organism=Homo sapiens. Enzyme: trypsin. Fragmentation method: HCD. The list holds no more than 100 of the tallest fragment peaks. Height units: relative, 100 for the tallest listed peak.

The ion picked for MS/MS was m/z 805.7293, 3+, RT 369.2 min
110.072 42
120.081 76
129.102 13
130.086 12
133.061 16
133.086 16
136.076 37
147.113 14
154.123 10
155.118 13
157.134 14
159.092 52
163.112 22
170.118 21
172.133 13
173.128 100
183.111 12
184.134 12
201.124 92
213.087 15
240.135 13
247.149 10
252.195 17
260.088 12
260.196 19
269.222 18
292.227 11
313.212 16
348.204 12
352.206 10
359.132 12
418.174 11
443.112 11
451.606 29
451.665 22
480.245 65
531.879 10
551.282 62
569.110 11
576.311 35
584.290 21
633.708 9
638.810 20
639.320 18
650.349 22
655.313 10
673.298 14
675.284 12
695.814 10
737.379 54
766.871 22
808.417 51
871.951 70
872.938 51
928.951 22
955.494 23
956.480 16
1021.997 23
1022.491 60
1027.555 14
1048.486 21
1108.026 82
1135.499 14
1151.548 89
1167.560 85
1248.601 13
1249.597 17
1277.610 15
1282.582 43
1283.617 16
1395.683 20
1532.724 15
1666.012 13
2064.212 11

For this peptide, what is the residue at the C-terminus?
K = lysine.

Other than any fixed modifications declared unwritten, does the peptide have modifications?
Yes. To report: deamidation on N13.

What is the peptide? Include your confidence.
LSGDWNPLHIDPN[Deamidated]FASLAGFDK (prob. 0.99)

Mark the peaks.
173.128 a2+
201.124 b2+
1151.548 y21++
1167.560 y11+
1108.026 y20++
120.081 imm(F)
871.951 y16++
737.379 y7+
159.092 imm(W)
808.417 y8+
1282.582 y12+
110.072 imm(H)
576.311 internal PLHID
955.494 y9+
1021.997 y18++
650.349 y6+
928.951 y17++
766.871 y14++
584.290 y11++
1395.683 y13+
1249.597 b11+ 13C
213.087 internal DP
1532.724 y14+
673.298 b6+
147.113 y1+
129.102 y1-H2O+
1248.601 b11+
240.135 b3-H2O+
359.132 internal GDW
183.111 b2-H2O+
260.088 internal SGD
130.086 y1-NH3+
348.204 internal PLH

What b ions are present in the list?
b2, b6 and b11.

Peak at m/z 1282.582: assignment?
m/z 1282.582, ion y12+, the last 12 residues (DPNFASLAGFDK), charge 1+.